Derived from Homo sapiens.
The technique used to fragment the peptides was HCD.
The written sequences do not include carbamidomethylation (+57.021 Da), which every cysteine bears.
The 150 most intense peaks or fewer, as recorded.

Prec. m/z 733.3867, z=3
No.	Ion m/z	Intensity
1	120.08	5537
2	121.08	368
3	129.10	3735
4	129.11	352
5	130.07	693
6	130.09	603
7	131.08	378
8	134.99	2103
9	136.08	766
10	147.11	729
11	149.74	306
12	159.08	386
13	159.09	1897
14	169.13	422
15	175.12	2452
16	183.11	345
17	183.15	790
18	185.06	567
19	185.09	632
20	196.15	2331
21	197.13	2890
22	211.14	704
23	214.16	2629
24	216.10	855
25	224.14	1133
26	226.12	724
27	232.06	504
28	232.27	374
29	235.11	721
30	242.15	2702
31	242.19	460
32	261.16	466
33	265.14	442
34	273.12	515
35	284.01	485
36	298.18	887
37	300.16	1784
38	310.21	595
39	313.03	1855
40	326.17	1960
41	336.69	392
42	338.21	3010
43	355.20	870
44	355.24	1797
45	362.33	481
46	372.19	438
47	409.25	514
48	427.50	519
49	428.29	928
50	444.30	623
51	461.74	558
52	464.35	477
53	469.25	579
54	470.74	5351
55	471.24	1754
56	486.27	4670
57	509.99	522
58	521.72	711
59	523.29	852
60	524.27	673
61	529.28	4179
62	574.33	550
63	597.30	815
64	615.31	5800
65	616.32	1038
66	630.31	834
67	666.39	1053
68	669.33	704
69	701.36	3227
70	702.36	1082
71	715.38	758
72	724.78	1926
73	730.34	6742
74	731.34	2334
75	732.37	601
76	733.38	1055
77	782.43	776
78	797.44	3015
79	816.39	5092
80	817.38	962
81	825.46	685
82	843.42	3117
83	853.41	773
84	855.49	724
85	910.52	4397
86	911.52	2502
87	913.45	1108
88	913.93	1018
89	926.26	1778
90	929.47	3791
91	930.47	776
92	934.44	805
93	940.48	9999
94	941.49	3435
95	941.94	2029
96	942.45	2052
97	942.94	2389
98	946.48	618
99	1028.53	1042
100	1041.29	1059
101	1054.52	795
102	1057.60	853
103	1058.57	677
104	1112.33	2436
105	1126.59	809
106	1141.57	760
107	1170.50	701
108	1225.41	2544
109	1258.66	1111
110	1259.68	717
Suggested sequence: KPVNVQMLFSNPLDEPVRD 99%
Mods: none; Elemental formula: C97H156N26O30S; Calculated mass: 2197.1201 Da; Intensity explained: 45%; Protein match: Protein-glutamine gamma-glutamyltransferase E (TGM3, Q08188); Position in protein: 609-627; Residues the ladder does not order: K1-Q6, P16-D19
Fragment annotation:
120.08,immonium F
121.08,immonium F 13C
169.13,PV-CO internal
183.15,PL-CO internal
197.13,PV internal
211.14,PL internal
235.11,FS internal
261.16,b5-NH3^2
273.12,y2-NH3
326.17,PLD internal
372.19,y3-NH3
461.74,y8-H2O^2
469.25,y4-NH3
470.74,y8^2
471.24,y8^2 13C
486.27,y4
597.30,y5-H2O
615.31,y5
666.39,b6
701.36,y12^2
730.34,y6
731.34,y6 13C
733.38,prec^3
797.44,b7
843.42,y7
910.52,b8
940.48,y8
941.49,y8 13C
946.48,b17-NH3^2
1054.52,y9
1057.60,b9
1141.57,y10
1258.66,b11